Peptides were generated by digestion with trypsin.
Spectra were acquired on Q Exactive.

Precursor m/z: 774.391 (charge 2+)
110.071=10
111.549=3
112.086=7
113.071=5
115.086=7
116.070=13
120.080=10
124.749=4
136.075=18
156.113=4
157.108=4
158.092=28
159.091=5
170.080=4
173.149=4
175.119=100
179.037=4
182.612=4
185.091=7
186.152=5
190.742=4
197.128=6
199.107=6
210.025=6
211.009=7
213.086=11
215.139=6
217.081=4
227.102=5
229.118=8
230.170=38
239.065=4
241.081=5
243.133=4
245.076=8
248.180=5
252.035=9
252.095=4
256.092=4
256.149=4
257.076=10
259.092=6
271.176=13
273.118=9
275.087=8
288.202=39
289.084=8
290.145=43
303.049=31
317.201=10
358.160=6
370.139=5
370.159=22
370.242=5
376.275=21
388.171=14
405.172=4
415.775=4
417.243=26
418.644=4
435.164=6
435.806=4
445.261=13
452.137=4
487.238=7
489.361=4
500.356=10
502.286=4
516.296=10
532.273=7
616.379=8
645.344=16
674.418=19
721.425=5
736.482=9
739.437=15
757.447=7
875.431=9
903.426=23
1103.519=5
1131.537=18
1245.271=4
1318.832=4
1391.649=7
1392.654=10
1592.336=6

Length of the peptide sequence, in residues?
11 amino acid residues.

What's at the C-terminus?
R (arginine).

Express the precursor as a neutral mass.
1546.767 Da, i.e. (m/z − 1.00728) × 2.

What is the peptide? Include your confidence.
[+229.1629]-SQAEEEIDEIR
Assignment confidence: 99%

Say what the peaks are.
112.086 -> imm(R-NH3); 157.108 -> y1-H2O; 158.092 -> y1-NH3; 175.119 -> y1; 230.170 -> tag ion; 271.176 -> y2-NH3; 288.202 -> y2; 317.201 -> b1; 358.160 -> int. EID; 417.243 -> y3; 445.261 -> b2; 516.296 -> b3; 532.273 -> y4; 645.344 -> b4; 875.431 -> a6; 903.426 -> b6; 1103.519 -> y9; 1131.537 -> b8

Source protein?
FK506-binding protein 15 (FKBP15, Q5T1M5), residues 755 to 765.

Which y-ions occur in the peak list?
y1, y2, y3, y4 and y9.

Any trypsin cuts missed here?
None present.